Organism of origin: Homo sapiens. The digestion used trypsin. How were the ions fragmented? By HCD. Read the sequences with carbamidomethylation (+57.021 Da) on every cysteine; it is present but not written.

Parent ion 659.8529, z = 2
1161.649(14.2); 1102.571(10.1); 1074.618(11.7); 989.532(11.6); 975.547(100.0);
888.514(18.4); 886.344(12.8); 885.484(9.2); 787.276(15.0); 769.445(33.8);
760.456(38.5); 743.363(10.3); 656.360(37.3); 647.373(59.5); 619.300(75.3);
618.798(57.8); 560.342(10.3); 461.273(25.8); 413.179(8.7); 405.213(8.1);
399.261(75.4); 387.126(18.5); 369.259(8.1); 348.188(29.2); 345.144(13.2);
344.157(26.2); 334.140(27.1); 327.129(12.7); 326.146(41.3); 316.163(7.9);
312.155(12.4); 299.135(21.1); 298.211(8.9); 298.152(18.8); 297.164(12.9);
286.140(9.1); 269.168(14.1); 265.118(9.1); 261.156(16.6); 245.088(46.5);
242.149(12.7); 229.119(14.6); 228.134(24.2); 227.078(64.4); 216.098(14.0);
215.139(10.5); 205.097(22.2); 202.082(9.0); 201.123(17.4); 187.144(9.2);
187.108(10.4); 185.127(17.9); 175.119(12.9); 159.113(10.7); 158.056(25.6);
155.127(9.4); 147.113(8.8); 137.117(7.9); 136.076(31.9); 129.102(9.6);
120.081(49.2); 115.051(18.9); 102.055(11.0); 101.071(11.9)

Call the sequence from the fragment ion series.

For precursor m/z 659.8529 and charge 2+: neutral mass 1317.691 Da.

Take water plus a proton (19.018) as the start and read the y series from the C-terminus:
y1 147.113: +128.095 = K
y(n) 261.156: +114.043 = a gap consistent with N, or G + G
y(n) 348.188: +87.032 = S
y(n) 461.273: +113.085 = L/I
y(n) 560.342: +99.069 = V
y(n) 647.373: +87.031 = S
y(n) 760.456: +113.083 = L/I
y(n) 888.514: +128.058 = Q
y(n) 975.547: +87.033 = S
y(n) 1074.618: +99.071 = V
y(n) 1161.649: +87.031 = S
From the last y ion to the whole peptide (MH+): 157.05 = N with the terminal +43.01

Series: b; read from: N-terminus; start: a proton (1.007):
b1 158.056: +157.049 = N with the terminal +43.01
b2 245.088: +87.032 = S
b3 344.157: +99.069 = V

Together the steps give [Carbamyl]-NSVSQLSVLS[gap 114.043]K, with each open stretch written as its mass. L stands for leucine or isoleucine, which have the same mass.

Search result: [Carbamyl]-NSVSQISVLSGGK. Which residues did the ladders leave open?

114.043: GG, 114.043 by calculation
Total: 1317.689 Da calculated, 1317.691 Da from the precursor.

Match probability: 99%
Matched peaks: 101.071 (Q immonium), 115.051 (int GG), 129.102 (y1-H2O), 147.113 (y1), 158.056 (b1), 187.108 (y2-NH3), 201.123 (int IS), 202.082 (int SGG), 216.098 (int SQ), 227.078 (b2-H2O), 242.149 (int QI), 245.088 (b2), 261.156 (y3), 316.163 (a3), 326.146 (b3-H2O), 327.129 (b3-NH3), 344.157 (b3), 348.188 (y4), 413.179 (b4-H2O), 461.273 (y5), 560.342 (y6), 647.373 (y7), 760.456 (y8), 888.514 (y9), 975.547 (y10), 1074.618 (y11), 1161.649 (y12)